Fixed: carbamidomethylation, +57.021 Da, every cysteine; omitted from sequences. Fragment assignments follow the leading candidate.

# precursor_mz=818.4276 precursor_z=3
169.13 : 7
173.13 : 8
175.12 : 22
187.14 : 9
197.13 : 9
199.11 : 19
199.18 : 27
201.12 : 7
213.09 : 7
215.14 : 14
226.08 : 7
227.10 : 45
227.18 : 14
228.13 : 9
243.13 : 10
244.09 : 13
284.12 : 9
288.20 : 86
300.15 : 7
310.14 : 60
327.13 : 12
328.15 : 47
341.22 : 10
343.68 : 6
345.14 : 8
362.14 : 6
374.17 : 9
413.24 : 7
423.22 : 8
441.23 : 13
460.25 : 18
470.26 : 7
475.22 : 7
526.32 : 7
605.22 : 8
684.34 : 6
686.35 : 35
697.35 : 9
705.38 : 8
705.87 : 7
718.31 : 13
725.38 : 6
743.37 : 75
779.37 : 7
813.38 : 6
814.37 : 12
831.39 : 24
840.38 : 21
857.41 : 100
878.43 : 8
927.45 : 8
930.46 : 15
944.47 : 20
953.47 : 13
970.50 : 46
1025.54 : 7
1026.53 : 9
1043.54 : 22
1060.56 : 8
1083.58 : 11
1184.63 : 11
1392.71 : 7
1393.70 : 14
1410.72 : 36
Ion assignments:
857.41 y8
288.20 y2
743.37 y7
310.14 int(PET-H2O)
328.15 int(PET)
970.50 y9
227.10 int(PE)
1410.72 y13
686.35 y6
199.18 a2
831.39 b7
175.12 y1
1043.54 b9
840.38 y8-NH3
944.47 b8
199.11 int(PE-CO)
460.25 y4
215.14 int(TL)
227.18 b2
1393.70 y13-NH3
953.47 y9-NH3
441.23 int(PETL)
244.09 int(NE)
327.13 int(NET-H2O)
814.37 b7-NH3
1184.63 y11
1083.58 y10
341.22 b3
243.13 int(EL)
697.35 y13-NH3++
284.12 int(GPE)
187.14 int(TL-CO)
374.17 int(MEL)
228.13 int(IN)
197.13 int(VP)
345.14 int(NET)
927.45 b8-NH3
705.87 y13++
1025.54 b9-H2O
1392.71 y13-H2O
475.22 int(TMEL)
169.13 int(VP-CO)
470.26 b4
226.08 int(NE-H2O)
343.68 y6++
362.14 int(ETM)
813.38 b7-H2O
684.34 b6-H2O
Interpretation: LINETMELVPETLLNGPEGDLR, confident
Elemental formula: C106H177N27O37S
Error: +3.7 ppm
Measured neutral mass: 2452.261 Da

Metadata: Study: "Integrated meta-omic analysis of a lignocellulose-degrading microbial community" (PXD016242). Experimental condition: organism: SEM1b microbial consortium (Ruminiclostridium thermocellum, Coprothermobacter proteolyticus, Methanothermobacter thermautotrophicus and others); material: cells from culture; medium: spruce cellulose medium; time: 13 h. Protease: trypsin. Run on Q Exactive, fragmented with HCD.